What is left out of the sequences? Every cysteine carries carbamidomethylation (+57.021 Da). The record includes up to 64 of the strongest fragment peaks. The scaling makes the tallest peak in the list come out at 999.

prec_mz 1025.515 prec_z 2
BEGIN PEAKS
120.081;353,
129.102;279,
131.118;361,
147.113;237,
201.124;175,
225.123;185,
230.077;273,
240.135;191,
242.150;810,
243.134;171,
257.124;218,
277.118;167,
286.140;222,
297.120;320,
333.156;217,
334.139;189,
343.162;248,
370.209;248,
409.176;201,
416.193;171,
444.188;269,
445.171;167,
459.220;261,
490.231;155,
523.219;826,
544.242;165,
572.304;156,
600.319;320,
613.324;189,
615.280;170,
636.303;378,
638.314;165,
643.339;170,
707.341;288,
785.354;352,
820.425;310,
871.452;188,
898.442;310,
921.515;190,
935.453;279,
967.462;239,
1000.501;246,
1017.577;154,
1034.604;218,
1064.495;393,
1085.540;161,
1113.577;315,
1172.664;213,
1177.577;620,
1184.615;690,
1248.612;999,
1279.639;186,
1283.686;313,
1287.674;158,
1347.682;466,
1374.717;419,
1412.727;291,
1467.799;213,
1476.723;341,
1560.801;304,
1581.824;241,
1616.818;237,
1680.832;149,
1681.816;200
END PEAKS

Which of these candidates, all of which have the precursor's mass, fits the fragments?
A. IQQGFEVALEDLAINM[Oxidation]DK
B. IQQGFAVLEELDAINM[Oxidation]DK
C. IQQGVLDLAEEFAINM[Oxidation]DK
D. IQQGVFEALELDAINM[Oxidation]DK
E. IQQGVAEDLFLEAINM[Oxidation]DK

Pick A, IQQGFEVALEDLAINM[Oxidation]DK.

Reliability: secure
Fragment ions: immonium F = 120.081, y1-H2O = 129.102, y1 = 147.113, b2-NH3 = 225.123, b2 = 242.150, internal LE = 243.134, internal QQ = 257.124, internal FE = 277.118, internal QGF = 333.156, internal GFE = 334.139, b3 = 370.209, y3 = 409.176, y4-CH4SO = 459.220, y4 = 523.219, y5-CH4SO = 572.304, y5 = 636.303, y6-CH4SO = 643.339, y6 = 707.341, y7 = 820.425, y8-CH4SO = 871.452, y8 = 935.453, y9-CH4SO = 1000.501, y9 = 1064.495, y10-CH4SO = 1113.577, y10 = 1177.577, y11-CH4SO = 1184.615, y11 = 1248.612, y12-CH4SO = 1283.686, y12 = 1347.682, y13-CH4SO = 1412.727, y13 = 1476.723, y15-CH4SO = 1616.818, y15 = 1680.832, y15 iso1 = 1681.816